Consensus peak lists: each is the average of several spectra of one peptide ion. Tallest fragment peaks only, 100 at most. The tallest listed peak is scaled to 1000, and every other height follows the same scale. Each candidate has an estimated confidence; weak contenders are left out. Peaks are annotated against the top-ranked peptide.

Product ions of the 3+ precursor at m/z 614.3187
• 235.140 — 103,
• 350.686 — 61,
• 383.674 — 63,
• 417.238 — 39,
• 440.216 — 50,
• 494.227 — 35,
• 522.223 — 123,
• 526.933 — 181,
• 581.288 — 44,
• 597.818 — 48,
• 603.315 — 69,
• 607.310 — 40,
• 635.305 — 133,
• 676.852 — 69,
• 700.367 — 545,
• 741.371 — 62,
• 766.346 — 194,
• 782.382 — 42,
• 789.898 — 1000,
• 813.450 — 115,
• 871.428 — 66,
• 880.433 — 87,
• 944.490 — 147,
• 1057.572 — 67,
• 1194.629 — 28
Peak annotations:
  789.90 y13^2
  700.37 y5
  766.35 b7-18
  526.93 y13^3
  944.49 y7
  635.31 internal-PEGTHL
  522.22 internal-PEGTH
  813.45 y6
  235.14 a2
  603.32 y4
  676.85 y11^2
  1057.57 y8
  871.43 y14^2
  383.67 b7-18^2
  741.37 y12^2
  350.69 y5^2
  440.22 b8-18^2
  597.82 y9^2
  581.29 y14^3
  417.24 y3
  1194.63 y9
Assignment: VYPEGTHLMIPWIER
Certainty: 99%
Elemental formula: C86H129N21O22S; Share of listed intensity explained: 94%; Order taken from the database: G5-T6, I13-R15

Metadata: The sample is from Zea mays. Tandem mass spectra were obtained by CID.